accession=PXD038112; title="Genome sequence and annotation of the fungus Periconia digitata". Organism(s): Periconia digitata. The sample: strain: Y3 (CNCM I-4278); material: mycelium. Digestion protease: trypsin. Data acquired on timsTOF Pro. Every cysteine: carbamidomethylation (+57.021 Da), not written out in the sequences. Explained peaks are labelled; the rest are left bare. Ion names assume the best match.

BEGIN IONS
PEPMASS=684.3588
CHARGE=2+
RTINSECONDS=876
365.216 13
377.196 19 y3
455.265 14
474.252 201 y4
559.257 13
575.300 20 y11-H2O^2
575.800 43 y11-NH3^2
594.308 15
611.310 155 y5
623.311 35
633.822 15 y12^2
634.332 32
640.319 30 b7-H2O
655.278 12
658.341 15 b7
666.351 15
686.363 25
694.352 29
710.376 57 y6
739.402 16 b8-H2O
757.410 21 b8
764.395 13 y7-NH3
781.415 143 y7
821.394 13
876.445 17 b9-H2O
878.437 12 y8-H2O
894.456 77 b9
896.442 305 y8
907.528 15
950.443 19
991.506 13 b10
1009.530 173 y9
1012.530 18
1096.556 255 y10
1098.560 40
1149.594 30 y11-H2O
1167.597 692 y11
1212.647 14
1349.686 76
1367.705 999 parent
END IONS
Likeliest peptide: TVASLDAVHPTEK
How sure: 99%
Formula: C59H98N16O21 | Theoretical neutral mass: 1366.7092 Da | Precursor error: -4.5 ppm | Explained intensity: 89% | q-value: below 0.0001 | Taxon: Periconia digitata | Residues whose order the peaks leave open: T11-K13